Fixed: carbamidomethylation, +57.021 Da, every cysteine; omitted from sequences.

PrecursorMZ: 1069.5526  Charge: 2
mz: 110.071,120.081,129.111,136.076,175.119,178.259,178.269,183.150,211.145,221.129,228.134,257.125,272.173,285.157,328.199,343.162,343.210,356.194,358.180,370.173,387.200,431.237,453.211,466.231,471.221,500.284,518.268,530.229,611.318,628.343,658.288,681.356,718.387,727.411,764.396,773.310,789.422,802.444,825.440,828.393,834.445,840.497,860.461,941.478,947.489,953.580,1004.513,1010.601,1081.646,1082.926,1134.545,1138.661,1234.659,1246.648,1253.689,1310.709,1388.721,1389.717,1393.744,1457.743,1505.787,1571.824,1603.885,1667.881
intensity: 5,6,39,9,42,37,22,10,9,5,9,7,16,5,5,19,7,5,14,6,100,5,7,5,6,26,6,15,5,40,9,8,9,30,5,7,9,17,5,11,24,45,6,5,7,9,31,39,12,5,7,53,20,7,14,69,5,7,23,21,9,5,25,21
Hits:
* GAVGADPLM(ox)GDGAGILVQIPDR | 99%
Elemental formula: C91H152N26O31S
Calculated monoisotopic mass: 2137.0838 Da
Precursor mass error: +3.2 ppm
Intensity explained: 71%
Bond coverage: 17 of 21
Order not shown by the fragments: G1-V3, P7-L8, P20-D21
Assignments: 387.200 y3; 1310.709 y13; 1138.661 y11; 840.497 y7; 175.119 y1; 628.343 y5; 1010.601 y9; 727.411 y6; 500.284 y4; 1603.885 y16-CH4SO; 834.445 y16++; 1393.744 y14-CH4SO; 1667.881 y16; 1457.743 y14; 343.162 internal-VGAD; 802.444 y16-CH4SO++; 530.229 internal-PLM(ox)GD; 358.180 internal-PLM(ox); 1253.689 y12; 1081.646 y10; 828.393 b9; 183.150 internal-PL-CO; 953.580 y8; 211.145 internal-PL; 228.134 b3; 681.356 b8; 453.211 b6-H2O; 471.221 b6; 370.173 y3-NH3; 825.440 y16-H2O++; 328.199 a5; 611.318 y5-NH3; 764.396 b9-CH4SO; 356.194 b5; 285.157 b4

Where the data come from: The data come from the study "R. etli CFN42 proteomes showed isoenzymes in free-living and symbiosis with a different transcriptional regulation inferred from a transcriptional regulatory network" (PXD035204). In terms of species, the sample is from Rhizobium etli CFN 42. Cells lysed in urea/CHAPS, reduced, alkylated with IAA, ethanol-precipitated, lysines chemically acetylated, trypsin-digested, SDC removed; nano-LC-MS/MS on Orbitrap, MaxQuant label-free identification. Sample details: strain: CFN42; material: free-living cells; setting: free-living culture; time: 6 h growth; medium: minimal medium with ammonium chloride and succinate. Proteins were proteolysed with trypsin. Acquired on LTQ with HCD.